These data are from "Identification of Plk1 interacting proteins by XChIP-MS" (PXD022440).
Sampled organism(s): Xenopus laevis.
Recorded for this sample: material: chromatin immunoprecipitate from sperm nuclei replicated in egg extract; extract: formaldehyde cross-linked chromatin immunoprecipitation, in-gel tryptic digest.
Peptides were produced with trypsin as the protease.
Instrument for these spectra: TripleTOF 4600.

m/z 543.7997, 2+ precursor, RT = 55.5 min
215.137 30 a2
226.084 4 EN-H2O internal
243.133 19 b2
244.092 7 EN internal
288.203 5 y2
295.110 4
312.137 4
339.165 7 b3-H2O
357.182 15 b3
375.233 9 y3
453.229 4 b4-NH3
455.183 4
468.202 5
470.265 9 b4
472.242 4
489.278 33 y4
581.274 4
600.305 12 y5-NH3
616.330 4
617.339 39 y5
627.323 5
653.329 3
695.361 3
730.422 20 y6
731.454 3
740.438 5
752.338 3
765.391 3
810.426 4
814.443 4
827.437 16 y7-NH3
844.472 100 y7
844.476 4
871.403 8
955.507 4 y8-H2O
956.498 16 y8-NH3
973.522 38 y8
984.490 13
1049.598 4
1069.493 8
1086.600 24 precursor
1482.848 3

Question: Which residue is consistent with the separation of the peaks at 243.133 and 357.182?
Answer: Observed 114.049, residue mass 114.043, matched to asparagine (N).

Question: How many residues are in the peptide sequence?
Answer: The peptide has 9 residues.

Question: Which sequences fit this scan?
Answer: {"IENLQNSLR": 0.99}

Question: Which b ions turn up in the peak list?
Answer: b2, b3 and b4.

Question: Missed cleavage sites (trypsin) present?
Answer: No missed sites.